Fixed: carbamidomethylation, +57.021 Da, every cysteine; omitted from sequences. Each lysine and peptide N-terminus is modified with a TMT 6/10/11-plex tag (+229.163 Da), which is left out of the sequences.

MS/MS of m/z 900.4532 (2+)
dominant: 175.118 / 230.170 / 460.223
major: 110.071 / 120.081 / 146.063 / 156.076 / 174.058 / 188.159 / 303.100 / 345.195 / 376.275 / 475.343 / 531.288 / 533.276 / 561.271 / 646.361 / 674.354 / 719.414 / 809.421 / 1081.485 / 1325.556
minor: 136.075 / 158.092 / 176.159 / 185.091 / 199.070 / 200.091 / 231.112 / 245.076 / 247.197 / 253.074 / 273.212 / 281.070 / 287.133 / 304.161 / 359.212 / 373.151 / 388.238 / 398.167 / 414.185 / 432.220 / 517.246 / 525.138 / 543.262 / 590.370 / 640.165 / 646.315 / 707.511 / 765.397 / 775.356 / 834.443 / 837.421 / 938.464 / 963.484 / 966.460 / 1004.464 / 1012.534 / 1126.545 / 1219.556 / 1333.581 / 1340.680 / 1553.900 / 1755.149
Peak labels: 136.075 (Imm-Y); 230.170 (whole tag); 345.195 (b(1)+); 376.275 (y(1)+); 460.223 (b(2)+); 475.343 (y(2)+); 533.276 (a(3)+); 543.262 (b(3)-H2O+); 561.271 (b(3)+); 590.370 (y(3)+); 646.361 (a(4)+); 674.354 (b(4)+); 719.414 (y(4)+); 809.421 (a(5)+); 834.443 (y(5)+); 837.421 (b(5)+); 938.464 (a(6)+); 963.484 (y(6)+); 966.460 (b(6)+); 1081.485 (b(7)+); 1126.545 (y(7)+); 1325.556 (b(9)+); 1340.680 (y(9)+)
Match: DDTIYEDEDVK
Reliability: secure, 99%
Other contenders: none in contention
Modifications: only the fixed ones | Precursor mass error: +2.2 ppm | Matched intensity: 52% | Cleavages seen: 10 of 10 | Observed mass: 1798.892 Da | Residues the ladder does not order: none

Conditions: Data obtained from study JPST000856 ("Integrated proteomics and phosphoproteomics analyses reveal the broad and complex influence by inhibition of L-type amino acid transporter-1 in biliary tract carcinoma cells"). The sample was obtained from Homo sapiens. Sample details: strain: KKU-213; material: biliary tract cancer cells; extract: whole proteome. Peptides were produced with trypsin as the protease. Run on Q Exactive.